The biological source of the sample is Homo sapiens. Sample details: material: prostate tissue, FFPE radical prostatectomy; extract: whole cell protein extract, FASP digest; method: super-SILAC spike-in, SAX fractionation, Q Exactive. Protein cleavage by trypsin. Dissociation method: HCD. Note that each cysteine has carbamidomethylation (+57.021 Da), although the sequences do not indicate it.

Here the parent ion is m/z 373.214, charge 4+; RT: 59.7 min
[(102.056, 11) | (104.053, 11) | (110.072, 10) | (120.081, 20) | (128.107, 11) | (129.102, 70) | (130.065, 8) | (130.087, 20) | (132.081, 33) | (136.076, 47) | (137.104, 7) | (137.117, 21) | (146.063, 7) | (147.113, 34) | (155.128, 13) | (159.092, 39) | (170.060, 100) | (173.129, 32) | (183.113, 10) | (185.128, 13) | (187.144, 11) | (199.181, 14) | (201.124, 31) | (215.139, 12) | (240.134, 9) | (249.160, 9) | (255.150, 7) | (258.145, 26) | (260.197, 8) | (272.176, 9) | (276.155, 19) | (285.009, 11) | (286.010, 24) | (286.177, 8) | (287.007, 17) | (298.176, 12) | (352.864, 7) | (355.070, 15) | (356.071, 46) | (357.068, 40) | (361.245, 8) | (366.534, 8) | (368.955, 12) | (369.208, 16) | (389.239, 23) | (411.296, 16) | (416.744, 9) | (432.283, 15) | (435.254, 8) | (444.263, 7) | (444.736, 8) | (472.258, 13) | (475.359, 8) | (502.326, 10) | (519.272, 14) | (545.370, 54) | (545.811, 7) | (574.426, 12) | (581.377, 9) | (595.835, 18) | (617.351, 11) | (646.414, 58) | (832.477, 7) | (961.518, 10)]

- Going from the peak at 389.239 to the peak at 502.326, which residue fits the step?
  The step is 113.087; leucine or isoleucine (L/I) has residue mass 113.084 and matches it.

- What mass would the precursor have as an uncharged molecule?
  Neutral mass = 4 × (m/z − 1.00728) = 1488.827 Da.

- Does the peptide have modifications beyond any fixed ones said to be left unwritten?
  No, there is none to report.

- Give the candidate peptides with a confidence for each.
  WITKESKDILEK (99%)

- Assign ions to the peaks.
  147.113 [y1], 276.155 [y2], 389.239 [y3], 502.326 [y4], 617.351 [y5], 832.477 [y7], 416.744 [y7++], 961.518 [y8], 595.835 [y10++], 435.254 [y11+++], 129.102 [y1-H2O], 130.087 [y1-NH3], 258.145 [y2-H2O], 472.258 [y8-H2O++], 272.176 [a2], 368.955 [precursor-NH3++++], 102.056 [imm. E], 159.092 [imm. W], 369.208 [precursor-NH3++++ isotope]